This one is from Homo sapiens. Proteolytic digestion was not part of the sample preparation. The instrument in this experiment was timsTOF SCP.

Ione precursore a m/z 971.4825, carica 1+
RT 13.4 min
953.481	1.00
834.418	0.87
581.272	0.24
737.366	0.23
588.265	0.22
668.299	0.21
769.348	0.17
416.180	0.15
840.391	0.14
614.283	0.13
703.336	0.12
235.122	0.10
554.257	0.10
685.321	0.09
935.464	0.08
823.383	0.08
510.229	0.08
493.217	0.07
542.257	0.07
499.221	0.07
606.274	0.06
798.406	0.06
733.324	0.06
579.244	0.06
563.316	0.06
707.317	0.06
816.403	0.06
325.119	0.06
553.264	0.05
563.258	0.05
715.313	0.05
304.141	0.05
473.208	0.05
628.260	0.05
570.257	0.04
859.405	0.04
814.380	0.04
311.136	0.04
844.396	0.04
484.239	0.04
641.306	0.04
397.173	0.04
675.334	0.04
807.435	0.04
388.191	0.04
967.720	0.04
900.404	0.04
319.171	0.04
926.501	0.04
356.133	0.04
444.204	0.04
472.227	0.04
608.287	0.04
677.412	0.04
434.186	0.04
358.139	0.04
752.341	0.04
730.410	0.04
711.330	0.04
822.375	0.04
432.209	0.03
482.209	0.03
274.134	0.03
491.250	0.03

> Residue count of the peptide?
Its length is 10 residues.

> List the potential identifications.
HPSSTASTAL (secure)

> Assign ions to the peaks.
mz,ion
563.32,y6
737.37,y8
834.42,y9
235.12,b2
510.23,b5
581.27,b6
668.30,b7
769.35,b8
840.39,b9
816.40,y9-18
563.26,b6-18
822.38,b9-18
953.48,prec-18
444.20,int(PSSTA)

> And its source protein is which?
Msx2-interacting protein (SPEN, Q96T58), residues 3041 to 3050.

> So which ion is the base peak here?
That's prec-18 at m/z 953.481, in other words the whole peptide after loss of water.